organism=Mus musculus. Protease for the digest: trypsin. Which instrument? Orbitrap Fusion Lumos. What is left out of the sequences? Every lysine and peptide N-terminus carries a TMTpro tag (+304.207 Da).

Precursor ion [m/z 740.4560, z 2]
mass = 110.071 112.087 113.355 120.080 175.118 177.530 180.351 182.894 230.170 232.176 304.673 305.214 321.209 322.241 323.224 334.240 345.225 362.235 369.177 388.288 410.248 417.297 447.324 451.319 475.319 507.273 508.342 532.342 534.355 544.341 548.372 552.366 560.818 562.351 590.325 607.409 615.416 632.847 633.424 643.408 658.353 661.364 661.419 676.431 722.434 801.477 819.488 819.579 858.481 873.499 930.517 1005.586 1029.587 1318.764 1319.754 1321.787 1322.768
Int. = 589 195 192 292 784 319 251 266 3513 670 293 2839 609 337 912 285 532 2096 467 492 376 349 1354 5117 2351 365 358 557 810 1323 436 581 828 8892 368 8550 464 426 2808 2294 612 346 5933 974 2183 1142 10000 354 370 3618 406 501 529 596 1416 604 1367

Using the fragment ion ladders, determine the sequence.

Precursor neutral mass is 1478.897 Da (m/z 740.4560, charge state 2+).

y series read C-terminus first; origin at water plus a proton (19.018):
y1 451.319: +432.301 = K(+304.21)
y? 607.409: +156.090 = a gap that could be R, or G + V
y? 722.434: +115.025 = tentatively D
y? 819.488: +97.054 = P
y? 1005.586: +186.098 = a gap that could be W, or S + V
Remainder from the last y ion to MH+: 474.32 = a gap that could be A + V, or G + L/I, after taking off the terminal +304.21

In the b series, reading runs from the N-terminus and begins at a proton (1.007):
b1 362.235: +361.228 = G with the terminal +304.21
b2 475.319: +113.084 = L/I
b3 562.351: +87.032 = S
b4 661.419: +99.068 = V
b6 873.499: +212.080 = a gap that could be D + P
b7 930.517: +57.018 = G
b8 1029.587: +99.070 = V
The last b ion falls 432.31 short of MH+ minus water, which corresponds to K(+304.21)

What the steps support is GLSVP[gap 115.025]GVK; they leave the rest open. L stands for leucine or isoleucine, which have the same mass.

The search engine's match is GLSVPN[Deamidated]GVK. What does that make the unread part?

115.025 Da is N[Deamidated], whose residues add up to 115.027.
Calculated mass 1478.895 Da; observed 1478.897 Da.

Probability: 99%
Fragment ions:
tag ion	305.214
a(1)	334.240
b(1)	362.235
int. VPN[Deamidated]G	369.177
y(5)++	410.248
a(2)	447.324
y(1)	451.319
b(2)	475.319
a(3)	534.355
b(3)-H2O	544.341
b(3)	562.351
y(3)	607.409
a(4)	633.424
b(4)-H2O	643.408
b(4)	661.419
y(4)	722.434
y(5)	819.488
b(6)	873.499
b(7)	930.517
y(7)	1005.586
b(8)	1029.587